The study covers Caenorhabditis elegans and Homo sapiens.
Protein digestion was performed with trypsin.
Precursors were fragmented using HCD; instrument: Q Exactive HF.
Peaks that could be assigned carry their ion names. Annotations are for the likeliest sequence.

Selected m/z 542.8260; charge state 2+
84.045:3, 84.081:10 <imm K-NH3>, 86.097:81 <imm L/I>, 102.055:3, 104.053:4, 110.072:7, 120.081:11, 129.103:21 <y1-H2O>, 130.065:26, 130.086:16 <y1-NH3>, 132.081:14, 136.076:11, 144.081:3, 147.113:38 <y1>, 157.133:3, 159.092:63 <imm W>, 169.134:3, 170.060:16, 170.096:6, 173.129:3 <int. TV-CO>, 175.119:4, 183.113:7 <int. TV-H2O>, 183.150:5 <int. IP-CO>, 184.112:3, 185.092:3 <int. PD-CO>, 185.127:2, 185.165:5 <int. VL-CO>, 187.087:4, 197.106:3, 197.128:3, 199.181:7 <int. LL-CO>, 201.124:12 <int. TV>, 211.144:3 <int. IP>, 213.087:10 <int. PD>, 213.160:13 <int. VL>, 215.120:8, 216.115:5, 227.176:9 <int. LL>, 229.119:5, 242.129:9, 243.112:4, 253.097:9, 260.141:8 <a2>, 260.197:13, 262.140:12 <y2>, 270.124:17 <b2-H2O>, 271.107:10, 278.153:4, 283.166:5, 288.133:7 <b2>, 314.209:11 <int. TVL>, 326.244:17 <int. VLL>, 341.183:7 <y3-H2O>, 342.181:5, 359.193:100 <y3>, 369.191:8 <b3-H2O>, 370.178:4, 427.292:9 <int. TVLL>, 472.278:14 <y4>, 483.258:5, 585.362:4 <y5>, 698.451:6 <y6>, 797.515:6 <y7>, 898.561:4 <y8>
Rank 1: WTVLLIPDK, 99%
Modifications: none
Formula: C53H85N11O13
Intensity explained: 71%
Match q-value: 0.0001
Protein: Ubiquitin-conjugating enzyme E2 ubc-18 (ubc-18, Q21633)
Protein positions: 35-43
Taxon: Caenorhabditis elegans
Observed mass: 1083.637 Da